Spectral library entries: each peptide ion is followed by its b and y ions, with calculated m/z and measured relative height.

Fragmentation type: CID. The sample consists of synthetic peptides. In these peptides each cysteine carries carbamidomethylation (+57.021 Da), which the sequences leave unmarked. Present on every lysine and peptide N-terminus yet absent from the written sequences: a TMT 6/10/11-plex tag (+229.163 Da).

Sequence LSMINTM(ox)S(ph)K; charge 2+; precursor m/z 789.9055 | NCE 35
-----
mz:343.254 int:0.31 [b(1)]
mz:376.276 int:1.00 [y(1)]
mz:430.286 int:0.32 [b(2)]
mz:509.746 int:0.03 [y(6)++]
mz:543.274 int:0.18 [y(2)]
mz:561.327 int:0.32 [b(3)]
mz:575.266 int:0.02 [y(7)++]
mz:618.782 int:0.05 [y(8)++]
mz:674.411 int:0.59 [b(4)]
mz:690.310 int:0.18 [y(3)]
mz:889.501 int:0.18 [b(6)]
mz:905.400 int:0.19 [y(5)]
mz:1018.484 int:0.17 [y(6)]
mz:1036.537 int:0.16 [b(7)]
mz:1149.525 int:0.06 [y(7)]
mz:1203.535 int:0.05 [b(8)]
mz:1236.557 int:0.22 [y(8)]
-----

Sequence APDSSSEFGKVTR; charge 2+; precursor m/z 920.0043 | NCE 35
-----
mz:276.167 int:0.01 [y(2)]
mz:301.207 int:0.20 [b(1)]
mz:375.235 int:0.03 [y(3)]
mz:398.260 int:0.03 [b(2)]
mz:468.795 int:0.04 [y(6)++]
mz:513.287 int:0.75 [b(3)]
mz:600.319 int:0.04 [b(4)]
mz:620.348 int:0.01 [y(9)++]
mz:663.864 int:0.52 [y(10)++]
mz:687.351 int:0.01 [b(5)]
mz:721.378 int:0.01 [y(11)++]
mz:732.493 int:0.07 [y(4)]
mz:732.890 int:0.06 [b(10)++]
mz:769.904 int:0.65 [y(12)++]
mz:774.383 int:0.03 [b(6)]
mz:782.425 int:0.07 [b(11)++]
mz:789.514 int:0.06 [y(5)]
mz:832.948 int:0.10 [b(12)++]
mz:903.426 int:0.23 [b(7)]
mz:936.583 int:0.24 [y(6)]
mz:1050.494 int:0.02 [b(8)]
mz:1065.625 int:0.03 [y(7)]
mz:1107.516 int:0.01 [b(9)]
mz:1152.657 int:0.09 [y(8)]
mz:1239.689 int:0.07 [y(9)]
mz:1326.721 int:0.95 [y(10)]
mz:1441.748 int:0.03 [y(11)]
mz:1464.773 int:0.02 [b(10)]
mz:1538.801 int:1.00 [y(12)]
mz:1563.842 int:0.02 [b(11)]
mz:1664.890 int:0.13 [b(12)]
-----

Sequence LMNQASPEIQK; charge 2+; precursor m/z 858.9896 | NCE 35
-----
mz:343.254 int:0.26 [b(1)]
mz:376.276 int:0.70 [y(1)]
mz:474.295 int:0.26 [b(2)]
mz:504.334 int:0.30 [y(2)]
mz:588.338 int:0.27 [b(3)]
mz:617.418 int:0.42 [y(3)]
mz:687.866 int:0.66 [y(10)++]
mz:716.396 int:0.49 [b(4)]
mz:746.461 int:0.07 [y(4)]
mz:787.433 int:0.61 [b(5)]
mz:843.514 int:1.00 [y(5)]
mz:874.465 int:0.71 [b(6)]
mz:930.546 int:0.53 [y(6)]
mz:1001.583 int:0.44 [y(7)]
mz:1100.561 int:0.33 [b(8)]
mz:1129.641 int:0.12 [y(8)]
mz:1213.645 int:0.28 [b(9)]
mz:1243.684 int:0.38 [y(9)]
mz:1341.703 int:0.50 [b(10)]
mz:1374.725 int:0.25 [y(10)]
-----

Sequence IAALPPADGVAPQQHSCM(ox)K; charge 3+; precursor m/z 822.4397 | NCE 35
-----
mz:342.175 int:0.01 [y(3)++]
mz:343.254 int:0.06 [b(1)]
mz:376.276 int:0.09 [y(1)]
mz:385.691 int:0.01 [y(4)++]
mz:414.291 int:0.10 [b(2)]
mz:454.220 int:0.03 [y(5)++]
mz:485.328 int:0.27 [b(3)]
mz:523.311 int:0.03 [y(2)]
mz:582.279 int:0.02 [y(7)++]
mz:598.413 int:1.00 [b(4)]
mz:630.805 int:0.72 [y(8)++]
mz:666.324 int:0.23 [y(9)++]
mz:683.342 int:0.04 [y(3)]
mz:695.465 int:0.04 [b(5)]
mz:715.858 int:0.04 [y(10)++]
mz:744.368 int:0.48 [y(11)++]
mz:770.374 int:0.16 [y(4)]
mz:792.518 int:0.09 [b(6)]
mz:801.882 int:0.73 [y(12)++]
mz:837.401 int:0.02 [y(13)++]
mz:848.473 int:0.06 [b(15)++]
mz:863.555 int:0.05 [b(7)]
mz:885.927 int:0.03 [y(14)++]
mz:891.989 int:0.08 [b(16)++]
mz:907.433 int:0.13 [y(5)]
mz:934.453 int:0.69 [y(15)++]
mz:972.004 int:0.03 [b(17)++]
mz:978.582 int:0.26 [b(8)]
mz:990.995 int:0.09 [y(16)++]
mz:1026.514 int:0.05 [y(17)++]
mz:1035.491 int:0.14 [y(6)]
mz:1045.522 int:0.05 [b(18)++]
mz:1062.032 int:0.06 [y(18)++]
mz:1134.672 int:0.14 [b(10)]
mz:1163.550 int:0.02 [y(7)]
mz:1205.709 int:0.35 [b(11)]
mz:1260.603 int:0.19 [y(8)]
mz:1331.640 int:0.04 [y(9)]
mz:1430.708 int:0.01 [y(10)]
mz:1487.730 int:0.06 [y(11)]
mz:1558.879 int:0.02 [b(14)]
-----

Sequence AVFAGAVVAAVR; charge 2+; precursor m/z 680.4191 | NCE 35
-----
mz:274.187 int:0.02 [y(2)]
mz:301.207 int:0.49 [b(1)]
mz:345.224 int:0.03 [y(3)]
mz:400.276 int:0.51 [b(2)]
mz:416.262 int:0.05 [y(4)]
mz:515.330 int:0.10 [y(5)]
mz:547.344 int:0.36 [b(3)]
mz:614.398 int:0.09 [y(6)]
mz:618.381 int:0.30 [b(4)]
mz:675.403 int:0.02 [b(5)]
mz:685.436 int:0.04 [y(7)]
mz:742.457 int:0.44 [y(8)]
mz:746.440 int:0.42 [b(6)]
mz:813.494 int:0.49 [y(9)]
mz:845.508 int:0.47 [b(7)]
mz:944.577 int:0.26 [b(8)]
mz:960.562 int:1.00 [y(10)]
mz:1015.614 int:0.19 [b(9)]
mz:1059.631 int:0.58 [y(11)]
mz:1086.651 int:0.19 [b(10)]
mz:1185.719 int:0.12 [b(11)]
-----

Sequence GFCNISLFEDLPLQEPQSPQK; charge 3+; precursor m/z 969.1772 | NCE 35
-----
mz:344.713 int:0.02 [y(4)++]
mz:376.276 int:0.28 [y(1)]
mz:434.260 int:0.03 [b(2)]
mz:457.269 int:0.23 [y(6)++]
mz:521.790 int:0.04 [y(7)++]
mz:585.819 int:0.08 [y(8)++]
mz:594.291 int:0.02 [b(3)]
mz:601.387 int:0.39 [y(3)]
mz:688.419 int:0.29 [y(4)]
mz:690.888 int:0.63 [y(10)++]
mz:708.334 int:0.05 [b(4)]
mz:747.430 int:0.08 [y(11)++]
mz:804.943 int:0.04 [y(12)++]
mz:816.478 int:0.06 [y(5)]
mz:821.418 int:0.17 [b(5)]
mz:869.465 int:0.04 [y(13)++]
mz:908.450 int:0.07 [b(6)]
mz:913.530 int:1.00 [y(6)]
mz:942.999 int:0.14 [y(14)++]
mz:999.541 int:0.02 [y(15)++]
mz:1021.534 int:0.25 [b(7)]
mz:1042.573 int:0.28 [y(7)]
mz:1043.057 int:0.27 [y(16)++]
mz:1099.599 int:0.08 [y(17)++]
mz:1156.620 int:0.02 [y(18)++]
mz:1168.602 int:0.09 [b(8)]
mz:1170.632 int:0.08 [y(8)]
mz:1283.716 int:0.02 [y(9)]
mz:1297.645 int:0.04 [b(9)]
mz:1310.170 int:0.01 [y(20)++]
mz:1380.768 int:0.16 [y(10)]
mz:1412.672 int:0.12 [b(10)]
mz:1525.756 int:0.58 [b(11)]
mz:1735.893 int:0.05 [b(13)]
mz:1863.951 int:0.01 [b(14)]
mz:1992.994 int:0.08 [b(15)]
-----

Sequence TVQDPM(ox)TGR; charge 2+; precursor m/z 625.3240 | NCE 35
-----
mz:331.218 int:0.02 [b(1)]
mz:430.286 int:0.02 [b(2)]
mz:558.345 int:0.02 [b(3)]
mz:577.276 int:0.67 [y(5)]
mz:673.372 int:1.00 [b(4)]
mz:919.430 int:0.01 [y(8)]
-----

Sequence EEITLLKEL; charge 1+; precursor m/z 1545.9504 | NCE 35
-----
mz:488.255 int:0.06 [b(2)]
mz:601.339 int:0.08 [b(3)]
mz:618.402 int:0.15 [y(3)]
mz:702.387 int:0.14 [b(4)]
mz:731.486 int:0.13 [y(4)]
mz:815.471 int:0.27 [b(5)]
mz:844.570 int:0.10 [y(5)]
mz:928.555 int:0.31 [b(6)]
mz:945.618 int:0.23 [y(6)]
mz:1058.702 int:0.11 [y(7)]
mz:1187.745 int:0.18 [y(8)]
mz:1285.813 int:0.89 [b(7)]
mz:1414.856 int:1.00 [b(8)]
-----

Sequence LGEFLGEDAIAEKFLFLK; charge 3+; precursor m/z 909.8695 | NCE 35
-----
mz:343.254 int:0.13 [b(1)]
mz:376.276 int:0.42 [y(1)]
mz:400.276 int:0.02 [b(2)]
mz:489.360 int:0.17 [y(2)]
mz:529.318 int:0.21 [b(3)]
mz:627.423 int:0.42 [y(6)++]
mz:636.428 int:0.31 [y(3)]
mz:676.387 int:0.19 [b(4)]
mz:691.944 int:0.13 [y(7)++]
mz:727.463 int:0.42 [y(8)++]
mz:749.512 int:0.27 [y(4)]
mz:784.005 int:0.21 [y(9)++]
mz:789.471 int:0.42 [b(5)]
mz:819.523 int:1.00 [y(10)++]
mz:846.492 int:0.37 [b(6)]
mz:877.037 int:0.48 [y(11)++]
mz:896.581 int:0.23 [y(5)]
mz:916.514 int:0.13 [b(13)++]
mz:941.558 int:0.12 [y(12)++]
mz:970.069 int:0.25 [y(13)++]
mz:975.535 int:0.21 [b(7)]
mz:990.048 int:0.33 [b(14)++]
mz:1026.611 int:0.27 [y(14)++]
mz:1046.590 int:0.50 [b(15)++]
mz:1090.562 int:0.62 [b(8)]
mz:1100.145 int:0.29 [y(15)++]
mz:1120.124 int:0.29 [b(16)++]
mz:1161.599 int:0.13 [b(9)]
mz:1164.666 int:0.10 [y(16)++]
mz:1176.666 int:0.29 [b(17)++]
mz:1193.177 int:0.50 [y(17)++]
mz:1253.839 int:0.12 [y(6)]
mz:1274.683 int:0.21 [b(10)]
mz:1345.720 int:0.27 [b(11)]
mz:1382.881 int:0.06 [y(7)]
mz:1453.918 int:0.06 [y(8)]
mz:1474.763 int:0.12 [b(12)]
mz:1567.002 int:0.02 [y(9)]
mz:1638.039 int:0.02 [y(10)]
-----

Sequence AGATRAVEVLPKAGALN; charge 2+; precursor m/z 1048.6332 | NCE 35
-----
mz:429.266 int:0.02 [b(3)]
mz:493.285 int:0.01 [b(8)++]
mz:542.819 int:0.01 [b(9)++]
mz:599.361 int:0.01 [b(10)++]
mz:647.888 int:0.02 [b(11)++]
mz:670.411 int:0.01 [y(11)++]
mz:686.415 int:0.07 [b(5)]
mz:705.930 int:0.02 [y(12)++]
mz:757.452 int:0.02 [b(6)]
mz:783.980 int:0.04 [y(13)++]
mz:802.498 int:0.06 [y(6)]
mz:826.517 int:0.35 [b(12)++]
mz:834.504 int:0.02 [y(14)++]
mz:856.520 int:0.11 [b(7)]
mz:862.035 int:0.43 [b(13)++]
mz:870.022 int:0.02 [y(15)++]
mz:890.546 int:0.34 [b(14)++]
mz:898.533 int:0.05 [y(16)++]
mz:899.551 int:0.43 [y(7)]
mz:926.064 int:1.00 [b(15)++]
mz:982.607 int:0.81 [b(16)++]
mz:985.563 int:0.36 [b(8)]
mz:1012.635 int:0.14 [y(8)]
mz:1084.631 int:0.23 [b(9)]
mz:1111.704 int:0.07 [y(9)]
mz:1197.715 int:0.84 [b(10)]
mz:1240.746 int:0.03 [y(10)]
mz:1294.768 int:0.02 [b(11)]
mz:1339.815 int:0.02 [y(11)]
mz:1410.852 int:0.02 [y(12)]
mz:1652.026 int:0.01 [b(12)]
mz:1780.084 int:0.01 [b(14)]
mz:1851.122 int:0.03 [b(15)]
-----

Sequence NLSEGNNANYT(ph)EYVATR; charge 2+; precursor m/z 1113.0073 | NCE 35
-----
mz:344.213 int:0.08 [b(1)]
mz:347.204 int:0.12 [y(3)]
mz:446.272 int:0.09 [y(4)]
mz:457.297 int:0.37 [b(2)]
mz:541.731 int:0.05 [y(8)++]
mz:544.329 int:0.17 [b(3)]
mz:598.753 int:0.05 [y(9)++]
mz:609.336 int:0.30 [y(5)]
mz:673.372 int:0.35 [b(4)]
mz:691.293 int:0.02 [y(11)++]
mz:730.393 int:0.07 [b(5)]
mz:738.378 int:0.53 [y(6)]
mz:748.314 int:0.04 [y(12)++]
mz:841.346 int:0.39 [y(14)++]
mz:844.436 int:0.92 [b(6)]
mz:884.862 int:0.11 [y(15)++]
mz:919.392 int:0.07 [y(7)]
mz:941.404 int:0.15 [y(16)++]
mz:958.479 int:0.30 [b(7)]
mz:1029.516 int:0.27 [b(8)]
mz:1082.455 int:1.00 [y(8)]
mz:1143.559 int:0.18 [b(9)]
mz:1196.498 int:0.18 [y(9)]
mz:1267.535 int:0.10 [y(10)]
mz:1306.623 int:0.13 [b(10)]
mz:1381.578 int:0.07 [y(11)]
mz:1487.636 int:0.01 [b(11)]
mz:1495.621 int:0.02 [y(12)]
mz:1552.643 int:0.07 [y(13)]
mz:1616.679 int:0.05 [b(12)]
mz:1681.685 int:0.09 [y(14)]
mz:1768.717 int:0.11 [y(15)]
mz:1779.742 int:0.08 [b(13)]
mz:1878.811 int:0.09 [b(14)]
mz:1881.802 int:0.04 [y(16)]
mz:1949.848 int:0.03 [b(15)]
-----

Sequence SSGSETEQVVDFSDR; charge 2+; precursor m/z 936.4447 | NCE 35
-----
mz:290.146 int:0.01 [y(2)]
mz:317.202 int:0.05 [b(1)]
mz:377.178 int:0.05 [y(3)]
mz:404.234 int:0.04 [b(2)]
mz:461.256 int:0.04 [b(3)]
mz:524.246 int:0.94 [y(4)]
mz:547.759 int:0.01 [y(9)++]
mz:548.288 int:0.06 [b(4)]
mz:639.273 int:0.14 [y(5)]
mz:677.330 int:0.23 [b(5)]
mz:706.320 int:0.04 [y(12)++]
mz:734.831 int:0.03 [y(13)++]
mz:738.342 int:0.09 [y(6)]
mz:778.378 int:0.10 [b(6)]
mz:837.410 int:0.06 [y(7)]
mz:907.421 int:0.24 [b(7)]
mz:965.469 int:0.11 [y(8)]
mz:1035.479 int:0.22 [b(8)]
mz:1094.511 int:0.06 [y(9)]
mz:1134.548 int:0.24 [b(9)]
mz:1195.559 int:0.20 [y(10)]
mz:1233.616 int:0.22 [b(10)]
mz:1324.602 int:0.04 [y(11)]
mz:1348.643 int:1.00 [b(11)]
mz:1411.634 int:0.05 [y(12)]
mz:1468.655 int:0.09 [y(13)]
mz:1495.711 int:0.10 [b(12)]
mz:1555.687 int:0.12 [y(14)]
mz:1582.743 int:0.01 [b(13)]
mz:1697.770 int:0.43 [b(14)]
-----